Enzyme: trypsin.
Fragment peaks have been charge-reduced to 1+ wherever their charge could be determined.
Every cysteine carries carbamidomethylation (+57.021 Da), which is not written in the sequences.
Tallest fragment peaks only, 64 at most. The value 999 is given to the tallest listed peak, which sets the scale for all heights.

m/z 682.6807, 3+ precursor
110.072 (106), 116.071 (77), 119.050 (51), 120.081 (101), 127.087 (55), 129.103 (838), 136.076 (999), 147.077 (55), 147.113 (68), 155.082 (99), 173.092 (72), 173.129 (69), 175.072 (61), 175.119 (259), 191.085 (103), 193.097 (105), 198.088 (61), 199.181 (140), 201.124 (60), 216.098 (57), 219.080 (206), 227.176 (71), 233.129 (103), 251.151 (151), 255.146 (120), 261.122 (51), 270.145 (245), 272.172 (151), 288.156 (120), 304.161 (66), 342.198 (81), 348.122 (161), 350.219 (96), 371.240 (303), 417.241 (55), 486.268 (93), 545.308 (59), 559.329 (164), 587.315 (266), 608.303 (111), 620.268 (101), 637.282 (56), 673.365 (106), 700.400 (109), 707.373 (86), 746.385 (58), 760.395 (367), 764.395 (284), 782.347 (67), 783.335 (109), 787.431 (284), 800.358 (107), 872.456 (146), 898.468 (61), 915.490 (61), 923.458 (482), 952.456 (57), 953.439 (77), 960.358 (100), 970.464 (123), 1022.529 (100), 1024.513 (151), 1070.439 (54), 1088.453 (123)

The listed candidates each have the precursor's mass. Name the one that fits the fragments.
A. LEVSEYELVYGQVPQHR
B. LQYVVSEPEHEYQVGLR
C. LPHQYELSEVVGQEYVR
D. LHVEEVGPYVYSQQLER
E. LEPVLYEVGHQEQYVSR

Final answer: D, LHVEEVGPYVYSQQLER. Matched b and y ion counts: 2 for A, 1 for B, 1 for C, 14 for D and 1 for E.

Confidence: high
Fragment annotation: immonium Y = 136.076, y7 = 923.458, y6 = 760.395, b7 = 764.395, y1 = 175.119, b9 = 1024.513, b2 = 251.151, b5 = 608.303, y5 = 673.365, immonium H = 110.072, y8 = 1022.529, b3 = 350.219, b6 = 707.373, y2 = 304.161, y4 = 545.308, b7-H2O = 746.385, y3 = 417.241